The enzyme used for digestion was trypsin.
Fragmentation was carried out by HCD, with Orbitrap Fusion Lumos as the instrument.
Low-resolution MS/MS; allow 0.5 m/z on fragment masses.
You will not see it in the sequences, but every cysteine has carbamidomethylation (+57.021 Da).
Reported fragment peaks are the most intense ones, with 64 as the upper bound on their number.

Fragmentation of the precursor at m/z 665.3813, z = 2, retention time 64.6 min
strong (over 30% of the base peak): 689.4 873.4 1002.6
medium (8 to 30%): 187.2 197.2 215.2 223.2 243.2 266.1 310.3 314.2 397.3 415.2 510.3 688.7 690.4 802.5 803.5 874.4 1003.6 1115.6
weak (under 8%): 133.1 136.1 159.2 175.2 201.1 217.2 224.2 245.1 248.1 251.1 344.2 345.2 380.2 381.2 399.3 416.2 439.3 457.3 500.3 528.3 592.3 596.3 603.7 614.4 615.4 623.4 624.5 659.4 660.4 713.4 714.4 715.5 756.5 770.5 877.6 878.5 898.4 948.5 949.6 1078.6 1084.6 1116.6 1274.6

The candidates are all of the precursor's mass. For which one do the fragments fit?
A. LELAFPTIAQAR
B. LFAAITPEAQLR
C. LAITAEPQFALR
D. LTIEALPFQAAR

Answer: D
Matches among the b and y ions: 5 for A, 5 for B, 2 for C and 12 for D.

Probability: 99%
Annotation: 689.4 y6, 873.4 y8, 1002.6 y9, 690.4 y6 iso1, 802.5 y7, 215.2 b2, 1003.6 y9 iso1, 187.2 a2, 1115.6 y10, 310.3 b3-H2O, 510.3 b5-H2O, 874.4 y8 iso1, 197.2 b2-H2O, 803.5 y7 iso1, 1116.6 y10 iso1, 528.3 b5, 175.2 y1, 345.2 y6^2, 457.3 b4, 500.3 a5, 1084.6 b10, 623.4 b6-H2O, 592.3 y5, 439.3 b4-H2O